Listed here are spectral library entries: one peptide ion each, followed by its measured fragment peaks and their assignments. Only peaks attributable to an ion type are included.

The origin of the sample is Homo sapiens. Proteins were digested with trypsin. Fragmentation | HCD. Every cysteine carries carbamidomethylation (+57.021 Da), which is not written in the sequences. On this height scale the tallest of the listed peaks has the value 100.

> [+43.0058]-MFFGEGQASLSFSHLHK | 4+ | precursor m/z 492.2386
101.071:8%(immonium Q) 102.055:13%(immonium E) 120.081:6%(immonium F) 129.102:6%(y1-H2O)
147.113:13%(y1) 173.128:18%(internal SL-CO) 186.087:20%(internal GQ) 201.123:10%(internal SL)
284.172:8%(y2) 294.127:14%(a2) 322.122:18%(b2) 384.711:5%(y6²⁺)
419.222:7%(y7-H2O²⁺) 428.227:33%(y7²⁺) 469.190:19%(b3) 475.764:7%(y8-H2O²⁺)
484.769:31%(y8²⁺) 487.735:6%(p-H2O⁴⁺) 487.986:5%(p-NH3⁴⁺) 519.280:10%(y9-H2O²⁺)
526.212:35%(b4) 528.285:78%(y9²⁺) 554.799:20%(y10-H2O²⁺) 563.804:100%(y10²⁺)
619.321:18%(y11-NH3²⁺) 621.347:11%(y5) 627.260:7%(a5) 647.833:14%(y12-NH3²⁺)
655.255:34%(b5) 656.344:10%(y12²⁺) 694.267:6%(b6-H2O) 712.275:9%(b6)
768.416:11%(y6) 840.337:12%(b7) 855.449:26%(y7)
Probability correct: 99%

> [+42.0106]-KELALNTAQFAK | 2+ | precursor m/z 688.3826
120.082:9%(immonium F) 129.103:24%(y1-H2O) 130.087:11%(y1-NH3) 143.118:40%(a1)
147.113:22%(y1) 171.113:11%(b1) 185.129:4%(internal LA) 201.123:4%(y2-NH3)
216.098:6%(internal NT) 218.151:14%(y2) 228.135:4%(internal LN) 272.161:87%(a2)
282.145:91%(b2-H2O) 300.156:100%(b2) 347.172:5%(internal AQF) 365.219:29%(y3)
395.230:29%(b3-H2O) 400.221:4%(internal ALNT) 413.241:81%(b3) 415.192:3%(internal NTAQ)
466.270:4%(b4-H2O) 475.269:4%(y4-H2O) 476.254:13%(y4-NH3) 484.277:15%(b4)
493.279:14%(y4) 564.313:15%(y5) 665.363:25%(y6) 762.384:4%(y7-NH3)
779.404:51%(y7) 892.495:36%(y8) 963.526:39%(y9) 1059.590:5%(y10-NH3)
1076.611:58%(y10)
Probability correct: 99%